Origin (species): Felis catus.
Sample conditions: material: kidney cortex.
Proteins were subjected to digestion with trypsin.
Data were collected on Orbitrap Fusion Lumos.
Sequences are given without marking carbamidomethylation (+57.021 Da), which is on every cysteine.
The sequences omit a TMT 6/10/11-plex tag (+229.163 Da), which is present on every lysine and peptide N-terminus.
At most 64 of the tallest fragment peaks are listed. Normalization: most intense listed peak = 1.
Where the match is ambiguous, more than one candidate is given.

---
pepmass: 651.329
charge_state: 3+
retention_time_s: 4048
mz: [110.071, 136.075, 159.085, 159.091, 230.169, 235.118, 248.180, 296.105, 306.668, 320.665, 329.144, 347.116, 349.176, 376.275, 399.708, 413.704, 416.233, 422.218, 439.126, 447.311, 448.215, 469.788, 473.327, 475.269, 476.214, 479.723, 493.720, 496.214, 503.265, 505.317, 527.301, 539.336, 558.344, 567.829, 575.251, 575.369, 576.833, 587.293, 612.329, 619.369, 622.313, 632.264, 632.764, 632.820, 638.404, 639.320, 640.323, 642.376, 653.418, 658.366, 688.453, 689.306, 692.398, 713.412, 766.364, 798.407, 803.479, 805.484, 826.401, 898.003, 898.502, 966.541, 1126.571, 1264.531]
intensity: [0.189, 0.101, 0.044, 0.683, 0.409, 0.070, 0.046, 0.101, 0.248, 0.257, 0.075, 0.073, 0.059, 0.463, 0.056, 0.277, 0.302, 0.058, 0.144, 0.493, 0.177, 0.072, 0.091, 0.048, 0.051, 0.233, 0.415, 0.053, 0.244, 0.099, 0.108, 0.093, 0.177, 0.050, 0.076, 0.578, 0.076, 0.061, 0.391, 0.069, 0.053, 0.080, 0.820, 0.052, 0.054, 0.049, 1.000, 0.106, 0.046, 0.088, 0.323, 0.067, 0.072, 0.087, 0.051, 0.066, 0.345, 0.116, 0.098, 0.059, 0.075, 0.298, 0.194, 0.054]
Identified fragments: 376.28 -> y1 +K; 447.31 -> y2 +A; 575.37 -> y3 +Q; 688.45 -> y4 +I; 803.48 -> y5 +D; 966.54 -> y6 +Y; 1126.57 -> y7 +C; 416.23 -> b2 +AD; 503.27 -> b3 +S; 640.32 -> b4 +H; 320.67 -> b4++; 826.40 -> b5 +W; 413.70 -> b5++; 493.72 -> b6++ +C; 575.25 -> b7++ +Y; 1264.53 -> b8 +D; 632.76 -> b8++; 689.31 -> b9++ +I; 558.34 -> y3-NH3; 622.31 -> b4-H2O; 475.27 -> a3; 612.33 -> a4; 798.41 -> a5; 347.12 -> internal-WC; 439.13 -> internal-CYD; 110.07 -> Imm-H; 136.08 -> Imm-Y; 159.09 -> Imm-W; 230.17 -> intact tag
Best match: ADSHWCYDIQAK
Confidence in the match: secure
Modified residues: only the fixed ones
Chemical formula: C81[13C]8H132N20[15N]2O25S
Organism: Felis catus
Neutral mass: 1950.965 Da
Termini: one end was not made by the enzyme